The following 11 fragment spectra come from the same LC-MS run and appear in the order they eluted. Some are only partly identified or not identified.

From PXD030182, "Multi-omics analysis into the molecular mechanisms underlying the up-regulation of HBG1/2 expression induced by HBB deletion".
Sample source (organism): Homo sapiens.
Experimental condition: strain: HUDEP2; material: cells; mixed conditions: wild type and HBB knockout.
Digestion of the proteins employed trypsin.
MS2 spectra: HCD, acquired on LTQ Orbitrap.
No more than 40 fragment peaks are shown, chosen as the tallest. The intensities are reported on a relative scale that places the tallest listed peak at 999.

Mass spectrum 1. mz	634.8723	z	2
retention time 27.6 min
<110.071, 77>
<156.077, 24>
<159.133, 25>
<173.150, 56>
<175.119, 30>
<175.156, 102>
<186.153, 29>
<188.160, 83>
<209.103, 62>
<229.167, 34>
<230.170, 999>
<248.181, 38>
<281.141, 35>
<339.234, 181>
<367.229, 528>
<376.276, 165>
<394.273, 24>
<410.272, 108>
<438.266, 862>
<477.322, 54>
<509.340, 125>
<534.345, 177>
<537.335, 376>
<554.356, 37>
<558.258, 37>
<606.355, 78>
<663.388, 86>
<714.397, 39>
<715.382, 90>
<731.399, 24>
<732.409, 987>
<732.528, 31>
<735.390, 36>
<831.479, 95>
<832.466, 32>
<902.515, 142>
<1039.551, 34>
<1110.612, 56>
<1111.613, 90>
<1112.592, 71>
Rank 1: [+229.1629]-HAVS[-18.0106]EGTK[+229.1629]
Probability correct: 90%
Modified residues: a TMT 6/10/11-plex tag on the N-terminus, dehydration on S4 and a TMT 6/10/11-plex tag on K8; Bonds covered: 7 of 7; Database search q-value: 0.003
Fragment ions: whole tag = 230.170; y5 = 732.409; b2 = 438.266; b1 = 367.229; b3 = 537.335; a1 = 339.234; y3 = 534.345; y1 = 376.276; y7 = 902.515; a3 = 509.340; a2 = 410.272; y6 = 831.479; y5-NH3 = 715.382; y4 = 663.388; b4 = 606.355; H immonium = 110.071; y2 = 477.322; y5-H2O = 714.397

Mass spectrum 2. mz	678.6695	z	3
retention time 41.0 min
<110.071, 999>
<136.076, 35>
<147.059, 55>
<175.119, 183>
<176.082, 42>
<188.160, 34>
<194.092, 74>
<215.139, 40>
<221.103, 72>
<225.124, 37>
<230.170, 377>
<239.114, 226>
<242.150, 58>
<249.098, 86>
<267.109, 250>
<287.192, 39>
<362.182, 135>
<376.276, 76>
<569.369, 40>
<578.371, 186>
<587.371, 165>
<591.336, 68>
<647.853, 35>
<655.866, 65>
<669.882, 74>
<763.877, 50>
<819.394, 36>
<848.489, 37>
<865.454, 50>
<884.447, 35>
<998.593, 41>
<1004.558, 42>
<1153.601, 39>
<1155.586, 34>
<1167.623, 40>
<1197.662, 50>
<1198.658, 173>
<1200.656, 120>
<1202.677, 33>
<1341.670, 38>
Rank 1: HELQANC[+71.0371]YEEVK[+229.1629]DR
Probability correct: 90%
Fragment ions: H immonium = 110.071; whole tag = 230.170; b2 = 267.109; a2 = 239.114; y1 = 175.119; b3-H2O = 362.182; b2-H2O = 249.098; int(LQ) = 242.150; y10++ = 763.877; y6 = 1004.558; y7 = 1167.623; y8 = 1341.670; y11-NH3++ = 819.394; Y immonium = 136.076; y12++ = 884.447

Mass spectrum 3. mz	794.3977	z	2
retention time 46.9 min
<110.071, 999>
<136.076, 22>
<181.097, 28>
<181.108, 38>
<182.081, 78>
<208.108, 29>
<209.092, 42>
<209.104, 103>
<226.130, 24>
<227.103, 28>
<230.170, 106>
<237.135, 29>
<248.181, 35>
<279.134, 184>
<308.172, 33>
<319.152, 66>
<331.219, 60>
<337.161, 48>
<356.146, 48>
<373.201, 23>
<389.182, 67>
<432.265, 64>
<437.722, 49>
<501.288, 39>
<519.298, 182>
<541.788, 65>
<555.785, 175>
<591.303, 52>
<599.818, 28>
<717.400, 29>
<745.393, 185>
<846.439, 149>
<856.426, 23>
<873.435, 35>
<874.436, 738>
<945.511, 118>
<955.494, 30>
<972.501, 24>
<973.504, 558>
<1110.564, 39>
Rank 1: [+229.1629]-TTSPEEVHAQPY
Probability correct: 99%
Modified residues: a TMT 6/10/11-plex tag on the N-terminus; Bonds covered: 10 of 11; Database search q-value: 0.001
Fragment ions: H immonium = 110.071; b6 = 874.436; b7 = 973.504; b5 = 745.393; y2 = 279.134; b3 = 519.298; b8++ = 555.785; a6 = 846.439; a7 = 945.511; whole tag = 230.170; int(HA) = 209.104; y1 = 182.081; y3-H2O = 389.182; b2 = 432.265; b1 = 331.219; b9++ = 591.303; int(HAQ) = 337.161; int(PEE) = 356.146; int(PE-H2O) = 209.092; b8 = 1110.564; b3-H2O = 501.288; int(HA-CO) = 181.108; int(VHA) = 308.172; b7-H2O = 955.494; int(VH) = 237.135; a5 = 717.400; int(PE) = 227.103; b6-H2O = 856.426; Y immonium = 136.076

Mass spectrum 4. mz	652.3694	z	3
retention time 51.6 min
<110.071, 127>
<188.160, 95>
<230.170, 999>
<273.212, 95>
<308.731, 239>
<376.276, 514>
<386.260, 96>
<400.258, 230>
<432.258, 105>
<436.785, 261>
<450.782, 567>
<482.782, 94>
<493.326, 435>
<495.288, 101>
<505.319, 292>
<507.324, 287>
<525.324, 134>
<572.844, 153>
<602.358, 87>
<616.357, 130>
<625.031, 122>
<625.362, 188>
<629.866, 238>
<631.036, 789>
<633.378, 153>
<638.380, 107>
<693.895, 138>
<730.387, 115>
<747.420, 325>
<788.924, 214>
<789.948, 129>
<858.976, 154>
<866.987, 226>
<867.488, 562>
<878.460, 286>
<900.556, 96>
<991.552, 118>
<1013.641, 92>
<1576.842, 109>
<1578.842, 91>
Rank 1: [+229.1629]-M[+15.9949]K[+229.1629]ETIMNQEK[+229.1629]
Probability correct: 99%
Modified residues: a TMT 6/10/11-plex tag on the N-terminus, oxidation on M1, a TMT 6/10/11-plex tag on K2 and a TMT 6/10/11-plex tag on K10; Bonds covered: 8 of 9; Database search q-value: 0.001
Fragment ions: whole tag = 230.170; p-CH4SO+++ = 631.036; y1 = 376.276; y4 = 747.420; y2 = 505.319; y5 = 878.460; y3 = 633.378; y3-NH3 = 616.357; y9++ = 789.948; y6 = 991.552; b3++ = 432.258; b4-CH4SO = 900.556; b4++ = 482.782; b5-CH4SO = 1013.641

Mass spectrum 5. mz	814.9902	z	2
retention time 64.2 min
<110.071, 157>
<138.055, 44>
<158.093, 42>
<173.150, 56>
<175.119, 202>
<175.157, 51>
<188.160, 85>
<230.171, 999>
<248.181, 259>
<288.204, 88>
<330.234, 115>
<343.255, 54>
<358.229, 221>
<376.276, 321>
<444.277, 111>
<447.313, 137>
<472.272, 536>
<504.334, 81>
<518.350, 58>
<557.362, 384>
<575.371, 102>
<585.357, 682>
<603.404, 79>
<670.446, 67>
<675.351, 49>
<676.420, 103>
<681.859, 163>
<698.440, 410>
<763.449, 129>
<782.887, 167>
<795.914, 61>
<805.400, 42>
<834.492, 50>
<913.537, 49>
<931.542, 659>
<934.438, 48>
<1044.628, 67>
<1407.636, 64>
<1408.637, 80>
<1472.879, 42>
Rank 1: [+229.1629]-QNIIPASTGAAK[+229.1629]
Probability correct: 99%
Modified residues: a TMT 6/10/11-plex tag on the N-terminus and a TMT 6/10/11-plex tag on K12; Bonds covered: 11 of 11; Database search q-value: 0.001
Fragment ions: whole tag = 230.171; b3 = 585.357; y8 = 931.542; b2 = 472.272; b4 = 698.440; a3 = 557.362; y1 = 376.276; b1 = 358.229; y2 = 447.313; y6 = 763.449; a1 = 330.234; a2 = 444.277; y5 = 676.420; y4 = 575.371; y9 = 1044.628; a4 = 670.446; y3 = 518.350; y7 = 834.492; y8-H2O = 913.537

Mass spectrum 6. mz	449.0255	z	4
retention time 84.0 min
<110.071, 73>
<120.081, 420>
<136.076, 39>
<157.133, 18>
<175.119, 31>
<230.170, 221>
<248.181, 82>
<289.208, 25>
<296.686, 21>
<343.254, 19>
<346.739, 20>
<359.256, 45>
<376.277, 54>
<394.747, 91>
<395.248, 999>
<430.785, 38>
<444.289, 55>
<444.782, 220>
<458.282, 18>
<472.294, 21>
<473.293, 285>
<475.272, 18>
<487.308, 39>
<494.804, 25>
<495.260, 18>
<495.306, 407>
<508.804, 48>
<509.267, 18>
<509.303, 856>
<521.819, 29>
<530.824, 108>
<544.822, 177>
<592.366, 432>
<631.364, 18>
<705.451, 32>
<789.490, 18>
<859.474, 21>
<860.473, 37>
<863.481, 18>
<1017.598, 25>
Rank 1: [+229.1629]-K[+229.1629]SDVEAIFS[-18.0106]K[+229.1629]
Probability correct: 90%
Modified residues: a TMT 6/10/11-plex tag on the N-terminus, a TMT 6/10/11-plex tag on K1, dehydration on S9 and a TMT 6/10/11-plex tag on K10; Bonds covered: 6 of 9; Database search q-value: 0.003
Fragment ions: b3++ = 395.248; b5++ = 509.303; y3 = 592.366; F immonium = 120.081; whole tag = 230.170; b4++ = 444.782; b6++ = 544.822; y1 = 376.277; y4 = 705.451; b5 = 1017.598; y3++ = 296.686; b3 = 789.490

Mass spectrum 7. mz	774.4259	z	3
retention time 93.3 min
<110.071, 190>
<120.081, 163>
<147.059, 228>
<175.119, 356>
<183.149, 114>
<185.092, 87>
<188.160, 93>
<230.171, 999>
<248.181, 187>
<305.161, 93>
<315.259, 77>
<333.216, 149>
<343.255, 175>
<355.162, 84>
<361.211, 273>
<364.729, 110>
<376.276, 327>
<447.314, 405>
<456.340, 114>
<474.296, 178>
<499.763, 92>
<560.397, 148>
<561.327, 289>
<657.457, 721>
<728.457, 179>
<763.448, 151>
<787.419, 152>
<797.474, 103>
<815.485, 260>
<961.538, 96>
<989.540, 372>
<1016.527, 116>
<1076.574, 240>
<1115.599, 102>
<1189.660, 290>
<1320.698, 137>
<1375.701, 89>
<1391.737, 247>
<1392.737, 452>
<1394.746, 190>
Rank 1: [+229.1629]-IISNASC[+71.0371]TTN[+0.9840]C[+71.0371]LAPLAK[+229.1629]
Probability correct: 85%
Fragment ions: whole tag = 230.171; y4 = 657.457; y2 = 447.314; b7 = 989.540; y1 = 376.276; b6 = 815.485; b5 = 728.457; b1 = 343.255; y3 = 560.397; b2 = 456.340; b6-H2O = 797.474; a7 = 961.538; a1 = 315.259

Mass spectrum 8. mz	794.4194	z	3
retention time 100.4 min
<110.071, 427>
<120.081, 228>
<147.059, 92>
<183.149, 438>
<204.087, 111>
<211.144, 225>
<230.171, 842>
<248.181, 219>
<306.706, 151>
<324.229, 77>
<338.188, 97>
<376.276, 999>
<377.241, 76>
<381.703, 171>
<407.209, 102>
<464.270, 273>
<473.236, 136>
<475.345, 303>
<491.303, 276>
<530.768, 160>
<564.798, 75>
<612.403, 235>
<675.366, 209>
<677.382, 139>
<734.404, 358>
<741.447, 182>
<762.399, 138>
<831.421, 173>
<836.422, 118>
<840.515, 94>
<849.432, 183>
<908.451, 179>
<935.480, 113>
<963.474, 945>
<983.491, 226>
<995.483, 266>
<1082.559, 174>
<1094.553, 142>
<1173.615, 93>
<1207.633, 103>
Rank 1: [+229.1629]-FSPNSSNPIIVSC[+71.0371]GWDK[+229.1629] picked at isotope +1
Probability correct: 90%
Fragment ions: y1 = 376.276; b7 = 963.474; whole tag = 230.171; int(PI-CO) = 183.149; y4 = 734.404; y2 = 491.303; b2 = 464.270; y6 = 995.483; F immonium = 120.081; int(PI) = 211.144; b4 = 675.366; b6 = 849.432; y5 = 908.451; b6-H2O = 831.421; y7 = 1094.553; y3 = 677.382; b5 = 762.399; a7 = 935.480; y8 = 1207.633; b9 = 1173.615; int(PII) = 324.229; b1 = 377.241

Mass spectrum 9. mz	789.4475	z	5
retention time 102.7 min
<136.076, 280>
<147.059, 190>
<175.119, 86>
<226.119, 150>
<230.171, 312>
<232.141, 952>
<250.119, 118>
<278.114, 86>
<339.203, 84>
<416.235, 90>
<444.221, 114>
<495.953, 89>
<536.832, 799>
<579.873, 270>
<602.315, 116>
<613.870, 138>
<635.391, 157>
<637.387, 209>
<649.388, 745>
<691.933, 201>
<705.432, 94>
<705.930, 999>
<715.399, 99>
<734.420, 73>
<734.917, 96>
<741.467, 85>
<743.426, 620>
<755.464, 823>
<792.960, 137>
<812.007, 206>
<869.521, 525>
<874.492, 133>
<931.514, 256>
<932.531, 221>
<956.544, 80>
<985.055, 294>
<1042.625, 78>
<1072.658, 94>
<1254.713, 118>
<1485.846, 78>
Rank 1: [+229.1629]-GEWIK[+229.1629]PGAIVIDC[+71.0371]GINYVPDDK[+229.1629]K[+229.1629]PN[+0.9840]GR
Probability correct: 90%
Fragment ions: b9++ = 705.930; y2 = 232.141; b10++ = 755.464; b5++ = 536.832; b8++ = 649.388; y9++ = 743.426; b12++ = 869.521; whole tag = 230.171; b14++ = 985.055; Y immonium = 136.076; y6++ = 579.873; y12++ = 931.514; y7++ = 637.387; b11++ = 812.007; int(PGA) = 226.119; b7++ = 613.870; y10++ = 792.960; y11++ = 874.492; int(NY-CO) = 250.119; b3 = 602.315; y4 = 444.221; b4 = 715.399; y9-NH3++ = 734.917; b5 = 1072.658; b2 = 416.235; y9+++ = 495.953; y1 = 175.119; int(NY) = 278.114; int(PGAI) = 339.203; b13++ = 956.544; int(PDDK[+229.1629]K[+229.1629]) = 1042.625; y9 = 1485.846; y9-H2O++ = 734.420

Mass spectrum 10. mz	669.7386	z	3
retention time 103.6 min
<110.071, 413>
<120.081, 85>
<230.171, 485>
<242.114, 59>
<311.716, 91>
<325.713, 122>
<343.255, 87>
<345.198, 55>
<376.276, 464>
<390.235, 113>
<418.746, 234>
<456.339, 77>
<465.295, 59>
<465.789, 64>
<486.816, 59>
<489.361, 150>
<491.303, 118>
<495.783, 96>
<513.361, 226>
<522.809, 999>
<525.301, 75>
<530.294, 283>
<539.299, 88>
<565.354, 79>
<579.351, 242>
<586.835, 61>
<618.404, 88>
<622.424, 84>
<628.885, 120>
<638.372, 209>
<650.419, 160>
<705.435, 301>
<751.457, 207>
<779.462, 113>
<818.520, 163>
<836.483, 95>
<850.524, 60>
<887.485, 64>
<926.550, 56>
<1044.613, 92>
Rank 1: [+229.1629]-DK[+229.1629]LNN[+0.9840]LVLFDK[+229.1629]
Probability correct: 60%
Other possibilities: [+229.1629]-DK[+229.1629]LN[+0.9840]NLVLFDK[+229.1629] (confidence 30%)
Positional isomers that this scan does not fully resolve.
Fragment ions, taking the likeliest candidate: b5++ = 522.809; whole tag = 230.171; y1 = 376.276; b6++ = 579.351; y3 = 638.372; y4 = 751.457; b7++ = 628.885; y2 = 491.303; b5 = 1044.613; F immonium = 120.081; y5 = 850.524; b4++ = 465.295; b1 = 345.198

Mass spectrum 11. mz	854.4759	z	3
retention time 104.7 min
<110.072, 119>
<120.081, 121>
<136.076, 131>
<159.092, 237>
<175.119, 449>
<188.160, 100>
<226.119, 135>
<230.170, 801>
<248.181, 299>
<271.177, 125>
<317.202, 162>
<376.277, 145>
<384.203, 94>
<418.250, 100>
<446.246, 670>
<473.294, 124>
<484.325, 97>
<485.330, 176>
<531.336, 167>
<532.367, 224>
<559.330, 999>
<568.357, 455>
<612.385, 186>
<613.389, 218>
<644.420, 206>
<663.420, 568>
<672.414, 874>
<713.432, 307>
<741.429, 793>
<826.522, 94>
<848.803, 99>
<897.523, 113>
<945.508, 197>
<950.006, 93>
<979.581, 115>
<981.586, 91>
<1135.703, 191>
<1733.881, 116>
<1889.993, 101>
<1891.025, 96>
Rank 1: [+229.1629]-SELLPAGWNNN[+0.9840]K[+229.1629]DLYVLR
Probability correct: 90%
Modified residues: a TMT 6/10/11-plex tag on the N-terminus, deamidation on N11 and a TMT 6/10/11-plex tag on K12; Bonds covered: 8 of 17
Fragment ions: b3 = 559.330; b4 = 672.414; whole tag = 230.170; b2 = 446.246; y5 = 663.420; y7++ = 568.357; y1 = 175.119; W immonium = 159.092; a4 = 644.420; y14++ = 945.508; y7 = 1135.703; a3 = 531.336; b1 = 317.202; int(PAG) = 226.119; Y immonium = 136.076; y2-NH3 = 271.177; int(N[+0.9840]K[+229.1629]) = 473.294; b7 = 897.523; y14 = 1889.993; a2 = 418.250; p-NH3+++ = 848.803; b13++ = 950.006